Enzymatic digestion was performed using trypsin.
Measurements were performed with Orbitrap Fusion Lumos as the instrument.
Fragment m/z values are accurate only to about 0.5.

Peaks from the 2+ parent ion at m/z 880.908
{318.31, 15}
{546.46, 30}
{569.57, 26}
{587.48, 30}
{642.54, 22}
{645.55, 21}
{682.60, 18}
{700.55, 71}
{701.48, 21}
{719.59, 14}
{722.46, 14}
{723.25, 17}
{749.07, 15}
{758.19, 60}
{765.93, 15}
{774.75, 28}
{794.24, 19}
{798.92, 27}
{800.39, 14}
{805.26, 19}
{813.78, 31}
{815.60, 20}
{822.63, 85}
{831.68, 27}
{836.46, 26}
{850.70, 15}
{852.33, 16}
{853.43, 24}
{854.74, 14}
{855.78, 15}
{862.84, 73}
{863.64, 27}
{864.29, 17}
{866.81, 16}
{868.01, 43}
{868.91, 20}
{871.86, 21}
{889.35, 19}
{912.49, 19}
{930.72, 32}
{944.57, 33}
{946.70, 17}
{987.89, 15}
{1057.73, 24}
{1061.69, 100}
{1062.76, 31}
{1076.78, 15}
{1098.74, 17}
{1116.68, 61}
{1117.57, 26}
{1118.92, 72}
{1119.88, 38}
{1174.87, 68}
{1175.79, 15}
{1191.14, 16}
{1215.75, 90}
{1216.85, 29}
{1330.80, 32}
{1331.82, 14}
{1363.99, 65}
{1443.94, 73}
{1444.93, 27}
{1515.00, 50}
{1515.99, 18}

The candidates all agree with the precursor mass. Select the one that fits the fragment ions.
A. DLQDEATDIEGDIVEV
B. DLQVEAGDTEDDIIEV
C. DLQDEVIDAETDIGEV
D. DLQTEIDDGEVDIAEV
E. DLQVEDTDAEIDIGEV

D (DLQTEIDDGEVDIAEV). Matching the b and y ions to the spectrum gives 1 for A, 1 for B, 4 for C, 18 for D and 7 for E.

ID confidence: high, 99%
Ion assignments: 1061.69 y10, 1215.75 b11, 1443.94 b13, 700.55 b6, 1174.87 y11, 1116.68 b10, 1515.00 b14, 930.72 b8, 1330.80 b12, 1062.76 y10 13C, 587.48 b5, 546.46 y5, 1216.85 b11 13C, 774.75 y7, 1444.93 b13 13C, 831.68 y8, 569.57 b5-H2O, 1117.57 b10 13C, 645.55 y6, 701.48 b6 13C, 815.60 b7, 1515.99 b14 13C, 682.60 b6-H2O, 946.70 y9, 1098.74 b10-H2O, 1175.79 y11 13C, 318.31 y3, 1331.82 b12 13C